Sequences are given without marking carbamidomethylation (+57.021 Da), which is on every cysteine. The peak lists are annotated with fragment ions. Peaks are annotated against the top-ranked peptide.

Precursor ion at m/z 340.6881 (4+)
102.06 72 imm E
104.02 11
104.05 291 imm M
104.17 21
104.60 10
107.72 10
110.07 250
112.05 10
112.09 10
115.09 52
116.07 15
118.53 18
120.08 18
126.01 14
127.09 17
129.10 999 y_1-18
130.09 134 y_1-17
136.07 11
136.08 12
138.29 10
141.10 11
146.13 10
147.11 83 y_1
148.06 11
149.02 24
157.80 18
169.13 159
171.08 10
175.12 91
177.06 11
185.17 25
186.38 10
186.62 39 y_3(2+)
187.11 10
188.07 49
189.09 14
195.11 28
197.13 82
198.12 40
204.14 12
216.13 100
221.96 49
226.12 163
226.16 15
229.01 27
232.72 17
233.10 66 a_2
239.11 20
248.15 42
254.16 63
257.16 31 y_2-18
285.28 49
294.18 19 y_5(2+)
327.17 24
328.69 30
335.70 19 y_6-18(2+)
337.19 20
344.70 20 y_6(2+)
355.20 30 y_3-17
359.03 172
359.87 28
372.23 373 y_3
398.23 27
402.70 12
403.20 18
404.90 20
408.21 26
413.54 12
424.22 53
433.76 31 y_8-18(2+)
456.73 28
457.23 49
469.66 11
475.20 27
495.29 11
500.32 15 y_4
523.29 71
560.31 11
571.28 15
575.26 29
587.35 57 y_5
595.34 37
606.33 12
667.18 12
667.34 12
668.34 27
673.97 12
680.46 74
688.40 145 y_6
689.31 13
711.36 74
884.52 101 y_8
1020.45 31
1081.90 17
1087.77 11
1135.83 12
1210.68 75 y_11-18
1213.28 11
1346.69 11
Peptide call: MESKPVTSKPQK
Confidence: 99%
Formula: C58H102N16O19S
Calculated monoisotopic mass: 1358.7228 Da
Error: +0.4 ppm
Bonds covered: 6 of 11
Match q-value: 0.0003
Taxon: Mus musculus
Precursor neutral mass: 1358.723 Da
Order not shown by the fragments: M1-K4, P5-V6, P10-Q11

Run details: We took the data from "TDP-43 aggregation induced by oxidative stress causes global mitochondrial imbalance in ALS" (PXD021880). Species of origin: Mus musculus. Proteolytic enzyme: trypsin. Data were collected on Q Exactive HF. These are deconvoluted peaks, so an ion of higher charge, the precursor included, can appear at its 1+ m/z.